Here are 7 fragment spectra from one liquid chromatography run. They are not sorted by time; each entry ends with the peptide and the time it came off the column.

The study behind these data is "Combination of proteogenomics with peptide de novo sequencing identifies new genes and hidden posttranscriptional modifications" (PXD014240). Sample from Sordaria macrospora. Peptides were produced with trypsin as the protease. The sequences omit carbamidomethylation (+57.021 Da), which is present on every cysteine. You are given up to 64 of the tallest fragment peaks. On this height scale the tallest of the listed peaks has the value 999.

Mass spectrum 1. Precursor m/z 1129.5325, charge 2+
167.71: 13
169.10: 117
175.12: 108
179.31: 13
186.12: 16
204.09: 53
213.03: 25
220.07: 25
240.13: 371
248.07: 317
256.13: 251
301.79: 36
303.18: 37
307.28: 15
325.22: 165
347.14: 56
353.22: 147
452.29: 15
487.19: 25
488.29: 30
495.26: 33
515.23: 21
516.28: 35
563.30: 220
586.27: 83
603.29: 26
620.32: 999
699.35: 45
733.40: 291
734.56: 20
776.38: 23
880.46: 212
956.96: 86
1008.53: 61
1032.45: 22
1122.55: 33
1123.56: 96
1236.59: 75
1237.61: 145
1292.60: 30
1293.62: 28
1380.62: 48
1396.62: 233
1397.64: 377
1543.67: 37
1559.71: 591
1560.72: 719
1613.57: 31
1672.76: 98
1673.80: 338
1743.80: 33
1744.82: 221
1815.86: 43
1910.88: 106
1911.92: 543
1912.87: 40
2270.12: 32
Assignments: [(620.32, "y5"), (1560.72, "y12 isotope"), (1559.71, "y12"), (1911.92, "y16"), (240.13, "int PAA"), (248.07, "b2"), (733.40, "y6"), (1396.62, "y11"), (563.30, "y4"), (880.46, "y7"), (353.22, "int PAAI"), (169.10, "int PA"), (175.12, "y1"), (1672.76, "y13"), (586.27, "b6"), (1236.59, "y10"), (1008.53, "y8"), (347.14, "b3"), (699.35, "b7"), (303.18, "y2"), (516.28, "int PAAIY"), (1122.55, "y9"), (1743.80, "y14"), (603.29, "y5-NH3"), (220.07, "a2"), (515.23, "b5")]
Match: SCVPAAIYCNNQFIGPYQR
Confidence: confident
Other candidates: none close
Elution time: 63.2 minutes

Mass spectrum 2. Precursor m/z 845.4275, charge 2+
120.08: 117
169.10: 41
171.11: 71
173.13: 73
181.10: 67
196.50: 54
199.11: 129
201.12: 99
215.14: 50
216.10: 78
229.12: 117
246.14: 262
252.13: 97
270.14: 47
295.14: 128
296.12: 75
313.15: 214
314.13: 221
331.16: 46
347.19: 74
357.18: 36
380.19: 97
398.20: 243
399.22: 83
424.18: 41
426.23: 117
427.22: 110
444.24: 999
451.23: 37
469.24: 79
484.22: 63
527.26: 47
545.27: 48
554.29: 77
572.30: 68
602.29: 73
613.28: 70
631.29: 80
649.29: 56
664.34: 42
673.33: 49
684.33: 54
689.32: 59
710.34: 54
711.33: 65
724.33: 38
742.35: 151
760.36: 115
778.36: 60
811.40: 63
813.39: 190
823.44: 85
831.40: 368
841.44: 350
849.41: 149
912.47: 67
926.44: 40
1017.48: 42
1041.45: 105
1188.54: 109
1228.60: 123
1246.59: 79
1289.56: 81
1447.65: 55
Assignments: [(444.24, "y4"), (831.40, "b10-H2O"), (841.44, "y8"), (246.14, "y2"), (398.20, "int PATQ"), (313.15, "int PTN"), (849.41, "b10"), (199.11, "int PT"), (295.14, "int PTN-H2O"), (1228.60, "y13"), (426.23, "y4-H2O"), (229.12, "y2-NH3"), (120.08, "F immonium"), (760.36, "b9-H2O"), (427.22, "y4-NH3"), (201.12, "b2"), (252.13, "int PAT-H2O"), (823.44, "y8-H2O"), (1246.59, "b14"), (216.10, "int TN"), (554.29, "y5-H2O"), (347.19, "y3"), (602.29, "b7-H2O"), (173.13, "a2"), (171.11, "int PT-CO"), (572.30, "y5"), (181.10, "int PT-H2O"), (912.47, "y9"), (778.36, "b9"), (689.32, "b8-H2O"), (545.27, "b6-H2O"), (270.14, "int PAT"), (1017.48, "b12"), (169.10, "int AP")]
Match: SLFGGTGSAAPATQPTNL
Confidence: confident
Other candidates: none close
Elution time: 66.4 minutes

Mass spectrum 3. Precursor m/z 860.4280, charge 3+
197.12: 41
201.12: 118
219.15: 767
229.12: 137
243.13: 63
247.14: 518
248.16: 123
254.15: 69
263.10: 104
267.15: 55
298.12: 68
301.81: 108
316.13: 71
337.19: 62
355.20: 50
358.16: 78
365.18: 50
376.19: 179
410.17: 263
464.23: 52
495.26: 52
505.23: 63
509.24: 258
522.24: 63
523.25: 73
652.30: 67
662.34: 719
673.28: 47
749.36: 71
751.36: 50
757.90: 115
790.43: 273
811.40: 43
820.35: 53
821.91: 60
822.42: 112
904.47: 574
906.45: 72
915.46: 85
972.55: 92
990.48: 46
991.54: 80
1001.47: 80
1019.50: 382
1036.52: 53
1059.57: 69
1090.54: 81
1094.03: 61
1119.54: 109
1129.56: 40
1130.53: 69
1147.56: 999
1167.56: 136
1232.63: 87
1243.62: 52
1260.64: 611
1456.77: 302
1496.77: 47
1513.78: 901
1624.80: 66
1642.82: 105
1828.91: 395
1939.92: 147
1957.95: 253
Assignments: [(1147.56, "y11"), (1513.78, "y15"), (219.15, "a2"), (662.34, "y6"), (1260.64, "y12"), (904.47, "y8"), (247.14, "b2"), (1828.91, "y17"), (1019.50, "y9"), (1456.77, "y14"), (790.43, "y7"), (410.17, "int FFD"), (509.24, "b4"), (1957.95, "y18"), (376.19, "int FDI"), (1939.92, "y18-H2O"), (229.12, "int DI"), (248.16, "y2"), (201.12, "int DI-CO"), (1642.82, "y16"), (263.10, "int FD"), (1090.54, "y10"), (358.16, "int DIE"), (523.25, "int FFDI"), (906.45, "y17-NH3^2+"), (316.13, "int EW"), (1130.53, "y11-NH3"), (254.15, "int GPV"), (298.12, "int EW-H2O"), (1624.80, "y16-H2O"), (505.23, "int FDIE"), (243.13, "int IE"), (821.91, "y16^2+"), (464.23, "y4"), (1243.62, "y12-NH3"), (751.36, "b6"), (1496.77, "y15-NH3"), (1129.56, "y11-H2O")]
Match: VFFDIEWEGPVLGAN[Deamidated]NKPTSETK
Confidence: probable
Other candidates: none close
Elution time: 81.2 minutes

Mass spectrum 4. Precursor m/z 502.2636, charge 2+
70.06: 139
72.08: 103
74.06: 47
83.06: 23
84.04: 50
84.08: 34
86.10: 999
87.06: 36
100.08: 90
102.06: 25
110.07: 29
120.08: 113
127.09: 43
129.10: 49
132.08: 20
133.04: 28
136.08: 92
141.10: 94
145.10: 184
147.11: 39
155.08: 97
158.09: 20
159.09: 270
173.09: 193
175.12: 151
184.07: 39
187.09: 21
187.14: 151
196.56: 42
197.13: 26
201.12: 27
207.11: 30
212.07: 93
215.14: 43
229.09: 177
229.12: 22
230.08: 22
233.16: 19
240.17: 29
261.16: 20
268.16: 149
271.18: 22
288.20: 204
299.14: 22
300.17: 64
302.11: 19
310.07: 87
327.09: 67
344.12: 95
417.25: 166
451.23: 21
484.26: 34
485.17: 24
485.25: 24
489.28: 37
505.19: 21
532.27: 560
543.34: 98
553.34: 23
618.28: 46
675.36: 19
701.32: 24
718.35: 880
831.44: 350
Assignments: [(86.10, "L/I immonium"), (718.35, "y5"), (532.27, "y4"), (831.44, "y6"), (159.09, "W immonium"), (288.20, "y2"), (173.09, "b2"), (145.10, "a2"), (417.25, "y3"), (175.12, "y1"), (187.14, "int TL-CO"), (268.16, "b3-H2O"), (155.08, "b2-H2O"), (300.17, "int LW"), (84.04, "E-H2O immonium"), (74.06, "T immonium"), (215.14, "int TL"), (197.13, "int TL-H2O"), (102.06, "E immonium"), (271.18, "y2-NH3"), (158.09, "y1-NH3"), (302.11, "int WD")]
Match: ATLWDELR
Confidence: confident
Other candidates: none close
Elution time: 57.6 minutes

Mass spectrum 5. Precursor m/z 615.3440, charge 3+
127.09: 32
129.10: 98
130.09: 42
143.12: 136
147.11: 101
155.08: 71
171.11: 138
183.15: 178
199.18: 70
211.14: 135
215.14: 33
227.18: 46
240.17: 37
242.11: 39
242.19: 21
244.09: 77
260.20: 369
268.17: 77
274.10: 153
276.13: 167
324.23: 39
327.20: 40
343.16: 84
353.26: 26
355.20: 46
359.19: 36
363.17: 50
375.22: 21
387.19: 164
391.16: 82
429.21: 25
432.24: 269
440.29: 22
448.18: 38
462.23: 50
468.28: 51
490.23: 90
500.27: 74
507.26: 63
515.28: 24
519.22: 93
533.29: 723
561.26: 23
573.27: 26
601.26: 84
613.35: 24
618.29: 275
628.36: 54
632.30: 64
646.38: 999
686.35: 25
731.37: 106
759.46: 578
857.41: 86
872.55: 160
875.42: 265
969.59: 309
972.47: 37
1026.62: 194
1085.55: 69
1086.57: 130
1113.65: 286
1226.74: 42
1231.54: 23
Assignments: [(646.38, "y6"), (533.29, "y5"), (759.46, "y7"), (260.20, "y2"), (969.59, "y9"), (1113.65, "y11"), (618.29, "b6"), (432.24, "y4"), (875.42, "b9"), (1026.62, "y10"), (183.15, "int PL-CO"), (276.13, "int FQ"), (387.19, "int ITGD"), (872.55, "y8"), (274.10, "int TGD"), (171.11, "b2"), (143.12, "a2"), (211.14, "int PL"), (731.37, "b7"), (147.11, "y1"), (129.10, "y1-H2O"), (490.23, "b5"), (857.41, "b9-H2O"), (601.26, "b6-NH3"), (343.16, "b4"), (391.16, "int DFQ"), (244.09, "int AGD"), (268.17, "int GPL"), (155.08, "int GP"), (199.18, "int LI-CO"), (1085.55, "b11"), (628.36, "y6-H2O"), (462.23, "a5"), (227.18, "int LI"), (355.20, "int ISGP"), (1226.74, "y12"), (130.09, "y1-NH3"), (324.23, "int PLI"), (242.11, "int SGP"), (448.18, "int GDFQ"), (972.47, "b10"), (215.14, "int IT"), (127.09, "int GP-CO"), (515.28, "y5-H2O"), (242.19, "y2-H2O"), (375.22, "y3")]
Match: VAGDFQISGPLIITGDLK
Confidence: confident
Other candidates: none close
Elution time: 83.9 minutes

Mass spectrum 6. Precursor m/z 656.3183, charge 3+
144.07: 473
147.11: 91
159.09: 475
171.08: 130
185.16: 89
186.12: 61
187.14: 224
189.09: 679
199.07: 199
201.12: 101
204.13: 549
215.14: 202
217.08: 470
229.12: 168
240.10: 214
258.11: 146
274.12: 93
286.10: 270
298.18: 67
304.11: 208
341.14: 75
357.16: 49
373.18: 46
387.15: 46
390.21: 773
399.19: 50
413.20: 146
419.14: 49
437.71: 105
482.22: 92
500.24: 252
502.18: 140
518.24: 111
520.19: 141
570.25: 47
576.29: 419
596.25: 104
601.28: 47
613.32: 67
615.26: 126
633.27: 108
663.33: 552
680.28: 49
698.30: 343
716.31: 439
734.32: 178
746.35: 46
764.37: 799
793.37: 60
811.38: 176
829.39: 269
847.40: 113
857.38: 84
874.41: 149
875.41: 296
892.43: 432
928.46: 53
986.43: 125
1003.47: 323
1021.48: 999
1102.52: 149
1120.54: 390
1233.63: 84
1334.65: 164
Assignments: [(1021.48, "y8"), (764.37, "y6"), (390.21, "y3"), (189.09, "a2"), (663.33, "y5"), (204.13, "y2"), (159.09, "W immonium"), (217.08, "b2"), (716.31, "b7-H2O"), (892.43, "y7"), (576.29, "y4"), (1120.54, "y9"), (1003.47, "y8-H2O"), (875.41, "y7-NH3"), (286.10, "b3-H2O"), (829.39, "b8-H2O"), (187.14, "int TL-CO"), (240.10, "int EQ-H2O"), (304.11, "b3"), (215.14, "int TL"), (199.07, "b2-H2O"), (734.32, "b7"), (229.12, "int VE"), (874.41, "y7-H2O"), (258.11, "int EQ"), (520.19, "b5"), (502.18, "b5-H2O"), (615.26, "b6-H2O"), (847.40, "b8"), (633.27, "b6"), (437.71, "y7-H2O^2+"), (201.12, "int VE-CO"), (274.12, "int SW"), (147.11, "y1"), (1233.63, "y10"), (186.12, "y2-H2O"), (928.46, "b9-H2O"), (419.14, "b4"), (373.18, "y3-NH3")]
Match: DTSDTLTLVEQTSWWGK
Confidence: confident
Other candidates: none close
Elution time: 88.2 minutes

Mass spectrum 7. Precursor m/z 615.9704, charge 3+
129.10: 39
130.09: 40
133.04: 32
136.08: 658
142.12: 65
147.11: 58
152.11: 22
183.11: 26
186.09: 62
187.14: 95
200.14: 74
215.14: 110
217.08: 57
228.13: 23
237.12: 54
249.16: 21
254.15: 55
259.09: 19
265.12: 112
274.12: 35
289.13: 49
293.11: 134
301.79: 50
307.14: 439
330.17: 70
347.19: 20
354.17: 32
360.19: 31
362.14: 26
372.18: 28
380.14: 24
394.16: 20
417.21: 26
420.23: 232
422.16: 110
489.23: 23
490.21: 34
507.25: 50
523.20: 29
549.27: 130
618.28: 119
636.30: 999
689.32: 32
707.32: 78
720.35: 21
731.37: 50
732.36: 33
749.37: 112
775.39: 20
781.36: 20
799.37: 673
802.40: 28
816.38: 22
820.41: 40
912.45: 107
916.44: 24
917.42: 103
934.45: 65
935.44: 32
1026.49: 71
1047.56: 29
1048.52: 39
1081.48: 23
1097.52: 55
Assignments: [(636.30, "y5"), (799.37, "y6"), (136.08, "Y immonium"), (307.14, "y2"), (420.23, "y3"), (293.11, "int YE"), (549.27, "y4"), (618.28, "b5-H2O"), (265.12, "int TY"), (749.37, "b6"), (215.14, "b2"), (422.16, "int YEE"), (912.45, "y7"), (917.42, "b8-NH3"), (187.14, "a2"), (200.14, "int NL-CO"), (1026.49, "y8"), (330.17, "int SEL"), (934.45, "b8"), (186.09, "int AN"), (147.11, "y1"), (217.08, "int SE"), (1097.52, "y9"), (237.12, "int TY-CO"), (731.37, "b6-H2O"), (507.25, "b4"), (289.13, "y2-H2O"), (820.41, "b7"), (130.09, "y1-NH3"), (129.10, "y1-H2O"), (274.12, "int LC"), (133.04, "C(cam) immonium"), (354.17, "int EEL-H2O"), (360.19, "b3-H2O"), (523.20, "int TYEE"), (372.18, "int EEL"), (802.40, "b7-H2O"), (362.14, "int YSE-H2O"), (380.14, "int YSE"), (916.44, "b8-H2O"), (228.13, "int NL"), (489.23, "b4-H2O"), (816.38, "y13^2+"), (394.16, "int TYE"), (781.36, "y6-H2O"), (259.09, "int EE")]
Match: LTYEELANLYSELCK
Confidence: confident
Other candidates: none close
Elution time: 89.9 minutes